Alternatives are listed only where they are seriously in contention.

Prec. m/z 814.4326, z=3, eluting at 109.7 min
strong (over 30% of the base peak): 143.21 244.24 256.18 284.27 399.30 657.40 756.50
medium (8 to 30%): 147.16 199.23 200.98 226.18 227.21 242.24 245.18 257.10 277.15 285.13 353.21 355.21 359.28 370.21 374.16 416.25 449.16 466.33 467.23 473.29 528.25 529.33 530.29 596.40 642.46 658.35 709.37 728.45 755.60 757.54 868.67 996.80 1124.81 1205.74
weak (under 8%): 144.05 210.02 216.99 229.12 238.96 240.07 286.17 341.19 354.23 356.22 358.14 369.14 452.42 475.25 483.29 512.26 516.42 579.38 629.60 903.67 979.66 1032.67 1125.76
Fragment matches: 143.21 a1; 147.16 y1; 226.18 y2-H2O; 244.24 y2; 256.18 a2; 284.27 b2; 341.19 y3-H2O; 359.28 y3; 399.30 b3; 416.25 y4; 512.26 y5-NH3; 528.25 b4; 529.33 y5; 530.29 y5 M+1; 642.46 y6; 657.40 b5; 658.35 b5 M+1; 728.45 a6; 755.60 y7; 756.50 b6; 757.54 b6 M+1; 868.67 y8; 903.67 b7; 979.66 y9-NH3; 996.80 y9; 1032.67 b8; 1124.81 y10
Peptide candidates:
#1 (+57.02)-ILDEEVFEGDIQQLLIIGDPK [75%]

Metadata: Digested with trypsin. The spectra were recorded with HCD fragmentation. Fragments were measured at unit resolution, so match them within 0.5 m/z.